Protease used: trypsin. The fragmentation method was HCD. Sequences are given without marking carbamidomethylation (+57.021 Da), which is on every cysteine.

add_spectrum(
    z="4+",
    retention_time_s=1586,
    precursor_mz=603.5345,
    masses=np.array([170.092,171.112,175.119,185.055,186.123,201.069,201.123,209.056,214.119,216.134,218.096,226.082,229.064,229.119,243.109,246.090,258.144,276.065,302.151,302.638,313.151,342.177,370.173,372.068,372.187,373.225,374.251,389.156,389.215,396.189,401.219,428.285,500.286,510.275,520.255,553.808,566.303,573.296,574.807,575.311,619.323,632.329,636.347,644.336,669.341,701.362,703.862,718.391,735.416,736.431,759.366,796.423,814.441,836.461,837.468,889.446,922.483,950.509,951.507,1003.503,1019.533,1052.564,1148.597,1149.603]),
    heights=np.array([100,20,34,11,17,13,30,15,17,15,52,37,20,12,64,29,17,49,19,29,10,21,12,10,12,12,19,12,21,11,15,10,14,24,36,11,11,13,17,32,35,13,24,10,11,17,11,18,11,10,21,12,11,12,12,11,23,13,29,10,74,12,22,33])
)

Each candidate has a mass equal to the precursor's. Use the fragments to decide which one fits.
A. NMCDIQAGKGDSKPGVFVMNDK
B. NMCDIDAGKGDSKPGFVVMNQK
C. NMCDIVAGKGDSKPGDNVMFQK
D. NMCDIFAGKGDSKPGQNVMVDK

(B)

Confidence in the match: firm, 99%
Peak annotations:
218.096  a2+
229.064  b2-NH3+
246.090  b2+
258.144  y2-NH3+
302.151  int(PGF)
372.187  y3-NH3+
389.215  y3+
401.219  int(PGFV)
500.286  int(PGFVV)
510.275  y9++
520.255  y4+
619.323  y5+
669.341  y19+++
701.362  y6-NH3+
703.862  y13++
718.391  y6+
796.423  y15++
889.446  y17++
922.483  y8+
1003.503  y19++
1019.533  y9+